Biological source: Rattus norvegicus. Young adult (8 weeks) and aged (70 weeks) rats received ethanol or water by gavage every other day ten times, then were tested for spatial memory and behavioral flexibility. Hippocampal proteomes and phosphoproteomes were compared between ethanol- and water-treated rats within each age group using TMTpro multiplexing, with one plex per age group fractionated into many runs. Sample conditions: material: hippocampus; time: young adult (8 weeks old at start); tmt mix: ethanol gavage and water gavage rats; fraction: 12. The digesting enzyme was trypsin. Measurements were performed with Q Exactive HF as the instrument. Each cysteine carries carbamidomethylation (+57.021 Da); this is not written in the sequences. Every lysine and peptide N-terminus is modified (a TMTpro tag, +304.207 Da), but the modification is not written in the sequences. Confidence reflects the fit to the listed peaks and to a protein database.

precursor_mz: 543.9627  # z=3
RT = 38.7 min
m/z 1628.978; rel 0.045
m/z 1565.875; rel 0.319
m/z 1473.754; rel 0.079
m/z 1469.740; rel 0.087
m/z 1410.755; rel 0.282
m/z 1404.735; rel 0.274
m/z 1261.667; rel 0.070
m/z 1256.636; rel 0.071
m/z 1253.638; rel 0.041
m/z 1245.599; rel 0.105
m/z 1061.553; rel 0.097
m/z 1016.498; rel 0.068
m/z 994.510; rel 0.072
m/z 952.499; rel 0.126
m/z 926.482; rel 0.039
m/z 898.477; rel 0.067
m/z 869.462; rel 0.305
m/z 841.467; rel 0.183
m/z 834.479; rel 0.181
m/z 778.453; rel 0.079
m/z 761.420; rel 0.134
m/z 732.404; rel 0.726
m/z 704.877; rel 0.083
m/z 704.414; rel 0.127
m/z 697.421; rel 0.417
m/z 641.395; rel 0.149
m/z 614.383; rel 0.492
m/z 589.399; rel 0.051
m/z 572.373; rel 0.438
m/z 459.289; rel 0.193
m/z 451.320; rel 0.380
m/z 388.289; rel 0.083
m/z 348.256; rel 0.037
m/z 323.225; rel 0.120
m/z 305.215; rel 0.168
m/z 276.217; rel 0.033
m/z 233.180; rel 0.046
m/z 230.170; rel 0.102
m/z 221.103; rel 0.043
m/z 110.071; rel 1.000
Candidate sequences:
  PGLCHM(ox)YK - very high
Modified residues: oxidation on M6; Elemental formula: C60[13C]14H118N14[15N]4O18S2; Theoretical neutral mass: 1628.8664 Da; Cleavages seen: 6 of 7; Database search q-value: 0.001; From protein: Myelin basic protein (Mbp, P02688)
Matched peaks:
m/z 1628.978; rel 0.045; label unknown
m/z 1565.875; rel 0.319; label unknown
m/z 1473.754; rel 0.079; label unknown
m/z 1469.740; rel 0.087; label unknown
m/z 1410.755; rel 0.282; label unknown
m/z 1404.735; rel 0.274; label unknown
m/z 1261.667; rel 0.070; label unknown
m/z 1256.636; rel 0.071; label unknown
m/z 1253.638; rel 0.041; label unknown
m/z 1245.599; rel 0.105; label unknown
m/z 1061.553; rel 0.097; label unknown
m/z 1016.498; rel 0.068; label b6
m/z 994.510; rel 0.072; label y5-CH4SO
m/z 952.499; rel 0.126; label b6-CH4SO
m/z 926.482; rel 0.039; label unknown
m/z 898.477; rel 0.067; label y4
m/z 869.462; rel 0.305; label b5
m/z 841.467; rel 0.183; label a5
m/z 834.479; rel 0.181; label y4-CH4SO
m/z 778.453; rel 0.079; label unknown
m/z 761.420; rel 0.134; label y3
m/z 732.404; rel 0.726; label b4
m/z 704.877; rel 0.083; label unknown
m/z 704.414; rel 0.127; label a4
m/z 697.421; rel 0.417; label y3-CH4SO
m/z 641.395; rel 0.149; label unknown
m/z 614.383; rel 0.492; label y2
m/z 589.399; rel 0.051; label unknown
m/z 572.373; rel 0.438; label b3
m/z 459.289; rel 0.193; label b2
m/z 451.320; rel 0.380; label y1
m/z 388.289; rel 0.083; label unknown
m/z 348.256; rel 0.037; label unknown
m/z 323.225; rel 0.120; label unknown
m/z 305.215; rel 0.168; label tag ion
m/z 276.217; rel 0.033; label unknown
m/z 233.180; rel 0.046; label unknown
m/z 230.170; rel 0.102; label unknown
m/z 221.103; rel 0.043; label unknown
m/z 110.071; rel 1.000; label imm(H)